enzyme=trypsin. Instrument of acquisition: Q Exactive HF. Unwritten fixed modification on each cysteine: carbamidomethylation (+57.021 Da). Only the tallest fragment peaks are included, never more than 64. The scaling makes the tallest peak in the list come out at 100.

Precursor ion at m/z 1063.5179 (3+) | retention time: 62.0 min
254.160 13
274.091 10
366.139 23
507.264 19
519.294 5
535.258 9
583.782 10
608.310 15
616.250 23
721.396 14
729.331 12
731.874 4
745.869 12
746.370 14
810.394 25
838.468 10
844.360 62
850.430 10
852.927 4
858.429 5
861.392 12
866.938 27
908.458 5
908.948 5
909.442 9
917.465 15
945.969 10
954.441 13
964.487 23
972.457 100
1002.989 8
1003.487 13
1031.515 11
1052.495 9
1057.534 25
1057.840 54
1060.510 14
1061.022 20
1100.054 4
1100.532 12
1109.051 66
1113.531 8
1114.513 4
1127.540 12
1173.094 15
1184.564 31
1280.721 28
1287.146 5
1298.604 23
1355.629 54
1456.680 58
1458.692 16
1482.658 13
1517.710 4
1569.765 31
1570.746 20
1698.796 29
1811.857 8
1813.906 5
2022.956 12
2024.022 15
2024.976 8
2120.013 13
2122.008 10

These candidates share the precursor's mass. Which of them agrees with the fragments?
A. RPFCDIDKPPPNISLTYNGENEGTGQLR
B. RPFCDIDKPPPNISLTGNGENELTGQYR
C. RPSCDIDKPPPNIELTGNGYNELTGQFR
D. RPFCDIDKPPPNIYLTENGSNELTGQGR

Option: C; peptide: RPSCDIDKPPPNIELTGNGYNELTGQFR.

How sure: 0.99
Annotation:
| m/z | ion |
|---|---|
| 972.457 | b8 |
| 1109.051 | y20^2+ |
| 844.360 | b7 |
| 1456.680 | y13 |
| 1057.840 | precursor-NH3^3+ |
| 1355.629 | y12 |
| 1569.765 | y14 |
| 1184.564 | y10 |
| 1698.796 | y15 |
| 866.938 | b15^2+ |
| 810.394 | b14^2+ |
| 616.250 | b5 |
| 964.487 | y8 |
| 1298.604 | y11 |
| 507.264 | y4 |
| 1173.094 | y21^2+ |
| 608.310 | y5 |
| 917.465 | b16^2+ |
| 721.396 | y6 |
| 746.370 | b13^2+ 13C |
| 1060.510 | y19^2+ |
| 254.160 | b2 |
| 1003.487 | y18-NH3^2+ |
| 2120.013 | y19 |
| 954.441 | b8-H2O |
| 745.869 | b13^2+ |
| 1100.532 | y20-NH3^2+ |
| 1127.540 | y9 |
| 2022.956 | y18 |
| 729.331 | b6 |
| 1031.515 | b19^2+ |
| 945.969 | b17^2+ |
| 850.430 | y7 |
| 583.782 | b10^2+ |
| 1052.495 | b9-NH3 |
| 909.442 | b16-NH3^2+ 13C |
| 535.258 | b9^2+ |
| 1811.857 | y16 |
| 1002.989 | b18^2+ |
| 1287.146 | y23^2+ |
| 908.458 | b16-H2O^2+ |
| 908.948 | b16-NH3^2+ |
| 858.429 | b15-NH3^2+ |
| 1100.054 | y20-H2O^2+ |